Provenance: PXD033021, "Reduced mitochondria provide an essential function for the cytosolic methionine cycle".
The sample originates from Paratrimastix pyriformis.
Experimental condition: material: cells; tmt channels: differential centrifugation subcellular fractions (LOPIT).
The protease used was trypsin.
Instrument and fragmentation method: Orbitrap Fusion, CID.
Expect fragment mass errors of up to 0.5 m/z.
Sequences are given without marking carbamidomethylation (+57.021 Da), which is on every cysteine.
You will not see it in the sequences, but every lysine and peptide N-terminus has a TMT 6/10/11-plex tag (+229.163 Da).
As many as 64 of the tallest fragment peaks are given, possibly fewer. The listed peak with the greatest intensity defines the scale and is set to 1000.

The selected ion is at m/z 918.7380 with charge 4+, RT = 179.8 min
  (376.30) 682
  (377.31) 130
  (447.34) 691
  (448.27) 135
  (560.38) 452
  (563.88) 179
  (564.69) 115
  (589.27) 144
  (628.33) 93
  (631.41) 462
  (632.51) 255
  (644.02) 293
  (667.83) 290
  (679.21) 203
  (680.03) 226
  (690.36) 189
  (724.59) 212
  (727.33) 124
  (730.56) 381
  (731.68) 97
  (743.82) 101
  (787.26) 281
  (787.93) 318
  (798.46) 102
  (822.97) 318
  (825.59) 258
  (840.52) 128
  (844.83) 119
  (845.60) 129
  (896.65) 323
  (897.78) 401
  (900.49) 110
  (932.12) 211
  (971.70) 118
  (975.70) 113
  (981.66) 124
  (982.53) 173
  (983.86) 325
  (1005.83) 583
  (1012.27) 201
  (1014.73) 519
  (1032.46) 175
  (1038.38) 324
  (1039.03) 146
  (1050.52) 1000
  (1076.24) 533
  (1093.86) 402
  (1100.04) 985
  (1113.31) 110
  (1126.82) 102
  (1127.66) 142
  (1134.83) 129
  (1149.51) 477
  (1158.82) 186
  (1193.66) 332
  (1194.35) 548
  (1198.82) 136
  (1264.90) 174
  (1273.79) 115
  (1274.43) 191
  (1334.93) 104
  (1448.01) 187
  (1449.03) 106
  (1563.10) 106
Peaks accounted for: b18^2+ = 1050.52; y2 = 447.34; y1 = 376.30; b17-H2O^2+ = 1005.83; b17^2+ = 1014.73; y4 = 631.41; y3 = 560.38; b19^2+ = 1093.86; b15^2+ = 897.78; y5 = 730.56; b21^2+ = 1193.66; y17^2+ = 983.86; y15^2+ = 896.65; y14^2+ = 822.97; y10^2+ = 644.02; y6-H2O or b13^2+ = 825.59; y4 isotope = 632.51; b11^2+ = 724.59; b16-H2O^2+ = 932.12; y18^2+ = 1012.27; b4 = 690.36; b11 = 1448.01; y9^2+ = 563.88; b3 = 589.27; y2 isotope = 448.27; b8 = 1134.83; b7 = 971.70; b22^2+ = 1273.79; y7 or b6 = 900.49; y20^2+ = 1113.31; b11 isotope = 1449.03; y9 = 1126.82; y5 isotope = 731.68
Best candidate: FVLTPLAYEALDSGSSFASEACPEGIVAIAK
Certainty: 99%
PTMs: only the fixed ones
Elemental formula: C161[13C]8H265N35[15N]2O51S
Monoisotopic mass: 3670.9210 Da
Precursor mass error: +0.5 ppm
Intensity explained: 59%
Bonds covered: 19 of 30
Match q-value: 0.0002
Source protein: Pre-mRNA-splicing factor RSE1 (PAPYR_6125, A0ABQ8UH97)
Residues: 763-793
Taxon: Paratrimastix pyriformis
Observed mass: 3670.923 Da
Residues the ladder does not order: F1-L3, P5-A7, E9-L11, D12-S13, E20-A21, P23-I26